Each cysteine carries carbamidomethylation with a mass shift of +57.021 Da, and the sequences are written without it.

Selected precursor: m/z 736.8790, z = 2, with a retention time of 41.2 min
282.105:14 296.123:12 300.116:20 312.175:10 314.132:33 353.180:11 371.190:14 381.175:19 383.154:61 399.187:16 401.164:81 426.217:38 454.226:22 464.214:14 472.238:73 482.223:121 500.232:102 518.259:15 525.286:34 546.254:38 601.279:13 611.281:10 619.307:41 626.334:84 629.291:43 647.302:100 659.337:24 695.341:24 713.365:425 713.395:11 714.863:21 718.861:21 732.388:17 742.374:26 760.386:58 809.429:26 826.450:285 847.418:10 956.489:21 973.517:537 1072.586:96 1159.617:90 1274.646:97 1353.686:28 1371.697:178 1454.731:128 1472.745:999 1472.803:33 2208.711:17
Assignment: TPDSVFISTVNHR (0.99)
Theoretical neutral mass: 1471.7419 Da
Error: +1.0 ppm
Explained intensity: 91%
Backbone bonds with an ion: 11 of 12
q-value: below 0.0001
Precursor neutral mass: 1471.743 Da
Interpreted peaks: 312.175 [y2] | 426.217 [y3] | 525.286 [y4] | 626.334 [y5] | 713.365 [y6] | 826.450 [y7] | 973.517 [y8] | 1072.586 [y9] | 1159.617 [y10] | 1274.646 [y11] | 1371.697 [y12] | 314.132 [b3] | 401.164 [b4] | 500.232 [b5] | 647.302 [b6] | 760.386 [b7] | 847.418 [b8] | 809.429 [y7-NH3] | 956.489 [y8-NH3] | 1353.686 [y12-H2O] | 296.123 [b3-H2O] | 383.154 [b4-H2O] | 482.223 [b5-H2O] | 629.291 [b6-H2O] | 742.374 [b7-H2O] | 472.238 [a5] | 619.307 [a6] | 732.388 [a7] | 1472.745 [p] | 282.105 [internal PDS-H2O] | 300.116 [internal PDS] | 399.187 [internal PDSV] | 546.254 [internal PDSVF] | 659.337 [internal PDSVFI]

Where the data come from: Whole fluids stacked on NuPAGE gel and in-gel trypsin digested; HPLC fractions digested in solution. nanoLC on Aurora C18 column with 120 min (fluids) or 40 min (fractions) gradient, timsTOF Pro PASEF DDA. Digestion: trypsin. These spectra were measured on timsTOF Pro.